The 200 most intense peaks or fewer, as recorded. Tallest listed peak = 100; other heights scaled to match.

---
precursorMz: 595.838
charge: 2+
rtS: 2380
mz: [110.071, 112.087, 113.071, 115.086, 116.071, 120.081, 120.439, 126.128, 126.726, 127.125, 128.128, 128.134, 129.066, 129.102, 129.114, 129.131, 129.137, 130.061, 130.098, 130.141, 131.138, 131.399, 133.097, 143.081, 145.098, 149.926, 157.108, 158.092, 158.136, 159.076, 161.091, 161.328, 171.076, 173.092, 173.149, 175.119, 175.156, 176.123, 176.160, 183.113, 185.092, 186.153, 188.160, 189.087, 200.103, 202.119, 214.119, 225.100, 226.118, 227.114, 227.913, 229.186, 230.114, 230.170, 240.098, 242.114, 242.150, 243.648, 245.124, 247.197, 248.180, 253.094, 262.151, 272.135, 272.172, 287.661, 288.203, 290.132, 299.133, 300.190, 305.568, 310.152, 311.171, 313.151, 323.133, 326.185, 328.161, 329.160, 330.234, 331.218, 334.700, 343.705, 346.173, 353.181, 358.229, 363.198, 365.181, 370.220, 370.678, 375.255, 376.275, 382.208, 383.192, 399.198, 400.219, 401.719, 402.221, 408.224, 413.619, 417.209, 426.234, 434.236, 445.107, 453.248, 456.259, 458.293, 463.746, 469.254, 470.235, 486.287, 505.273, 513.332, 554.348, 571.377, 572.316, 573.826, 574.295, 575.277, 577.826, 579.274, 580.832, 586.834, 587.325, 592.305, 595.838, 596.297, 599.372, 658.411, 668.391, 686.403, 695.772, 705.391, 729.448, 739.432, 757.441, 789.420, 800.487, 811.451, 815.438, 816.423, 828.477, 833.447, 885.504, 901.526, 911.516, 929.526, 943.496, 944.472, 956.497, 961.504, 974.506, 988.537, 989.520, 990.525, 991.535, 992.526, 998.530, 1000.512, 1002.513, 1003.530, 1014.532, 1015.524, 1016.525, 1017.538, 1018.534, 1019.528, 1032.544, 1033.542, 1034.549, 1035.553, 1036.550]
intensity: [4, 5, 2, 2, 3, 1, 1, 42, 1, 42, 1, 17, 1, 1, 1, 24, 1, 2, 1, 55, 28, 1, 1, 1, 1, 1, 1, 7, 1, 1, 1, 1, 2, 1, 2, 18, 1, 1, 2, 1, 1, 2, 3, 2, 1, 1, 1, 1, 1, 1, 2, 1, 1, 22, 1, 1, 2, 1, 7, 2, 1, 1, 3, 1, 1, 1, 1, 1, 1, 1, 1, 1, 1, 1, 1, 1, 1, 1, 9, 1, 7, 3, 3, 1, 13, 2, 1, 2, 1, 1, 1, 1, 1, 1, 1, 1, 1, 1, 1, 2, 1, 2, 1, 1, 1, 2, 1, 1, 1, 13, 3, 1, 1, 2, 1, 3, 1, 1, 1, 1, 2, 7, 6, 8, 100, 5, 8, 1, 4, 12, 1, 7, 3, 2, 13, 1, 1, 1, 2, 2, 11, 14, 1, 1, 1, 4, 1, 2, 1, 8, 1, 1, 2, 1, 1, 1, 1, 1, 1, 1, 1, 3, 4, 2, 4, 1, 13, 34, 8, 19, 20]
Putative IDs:
1. [TMT6plex]-QQLSAATSR [0.99]
Elemental formula: C46[13C]4H88N15[15N]O17 | Monoisotopic mass: 1189.6618 Da | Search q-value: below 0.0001 | Taxon: Homo sapiens | Neutral mass: 1189.661 Da | Residues the ladder does not order: none
Fragment annotation:
precursor(2+): 595.84
tag reporter: 130.14
tag reporter: 126.13
tag reporter: 127.13
tag reporter: 131.14
tag reporter: 129.13
cleaved tag: 230.17
y1: 175.12
tag reporter: 128.13
y8: 833.45
b2: 486.29
b1: 358.23
b5: 757.44
b4: 686.40
b6: 828.48
a1: 330.23
b3: 599.37
y6: 592.31
precursor-18(2+): 586.83
y7: 705.39
y2-17: 245.12
y1-17: 158.09
precursor-17(2+): 587.33
Imm-R-17: 112.09
b4-18: 668.39
b7: 929.53
y2: 262.15
y5: 505.27
y3-17: 346.17
a5: 729.45
b5-18: 739.43
a2: 458.29
int AA-28: 115.09
a3: 571.38
y4: 434.24
y8-17: 816.42
y8-18: 815.44
int TS: 189.09
int TS-18: 171.08
y3: 363.20
int QL: 242.15
y4-17: 417.21
a6: 800.49
b7-18: 911.52
tag reporter: 128.13
tag reporter: 129.14
int TS-28: 161.09
int SA: 159.08
a4: 658.41
a7: 901.53
int AT: 173.09
int AA: 143.08
y6-18: 574.30
y6-17: 575.28
y1-18: 157.11
y8-18(2+): 408.22
b6-17: 811.45
Imm-R: 129.11
int AT-28: 145.10
int SAA: 230.11
int QLSA: 400.22
y1 M+1: 176.12

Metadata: Organism of origin: Homo sapiens. The study asks how N-glycosylation and ER quality control factors limit plasma membrane trafficking of PMP22 and its Charcot-Marie-Tooth disease variants. Myc-tagged wild type, glycosylation-deficient N41Q and unstable L16P PMP22 were expressed in HEK293 cells and co-immunoprecipitated with anti-myc beads; interacting proteins were quantified by TMT 6-plex against mock (untagged) controls. Recorded for this sample: strain: HEK293; material: cell lysate; treatment: anti-myc co-immunoprecipitation (PMP22 bait); extract: anti-myc immunoprecipitate; method: TMT 6-plex, MudPIT LC-MS/MS. The protease used was trypsin. Acquired with HCD fragmentation.